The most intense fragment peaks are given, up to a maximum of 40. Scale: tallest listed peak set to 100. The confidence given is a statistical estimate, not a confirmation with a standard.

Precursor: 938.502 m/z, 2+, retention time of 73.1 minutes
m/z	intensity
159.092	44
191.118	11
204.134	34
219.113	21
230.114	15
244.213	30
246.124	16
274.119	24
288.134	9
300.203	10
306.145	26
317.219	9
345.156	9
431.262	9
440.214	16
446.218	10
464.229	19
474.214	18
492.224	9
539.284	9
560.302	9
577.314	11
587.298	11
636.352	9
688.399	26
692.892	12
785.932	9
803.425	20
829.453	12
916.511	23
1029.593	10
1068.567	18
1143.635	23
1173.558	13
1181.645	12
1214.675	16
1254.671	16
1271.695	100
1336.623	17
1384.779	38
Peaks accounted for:
* 159.092 = immonium W
* 191.118 = a2
* 204.134 = y2
* 219.113 = b2
* 246.124 = int SW-28
* 274.119 = int SW
* 288.134 = b3-18
* 306.145 = b3
* 317.219 = y3
* 345.156 = int ASW
* 431.262 = y4
* 464.229 = a4
* 474.214 = b4-18
* 492.224 = b4
* 560.302 = y5
* 587.298 = b5-18
* 636.352 = y12^2
* 688.399 = y6
* 692.892 = y13^2
* 785.932 = y14^2
* 803.425 = y7
* 829.453 = y15^2
* 916.511 = y8
* 1029.593 = y9
* 1143.635 = y10
* 1214.675 = y11
* 1254.671 = y12-17
* 1271.695 = y12
* 1384.779 = y13
Plausible peptides:
  FASWLGANLLDKENIGK (firm, 99%)
Formula: C86H134N22O25
Share of listed intensity explained: 79%
Cleavages seen: 14 of 16
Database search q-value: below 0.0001
Observed mass: 1874.989 Da

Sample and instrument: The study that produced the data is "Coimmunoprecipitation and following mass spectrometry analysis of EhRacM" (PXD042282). Sample organism: Entamoeba histolytica HM-1:IMSS. The sample: strain: HM-1:IMSS; material: trophozoites; genotype: empty vector (pEhEx-HA mock); treatment: DSP crosslinking; medium: BIS medium; extract: anti-HA co-immunoprecipitation eluate. Digestion protease: trypsin. Instrument used: Orbitrap Fusion Lumos.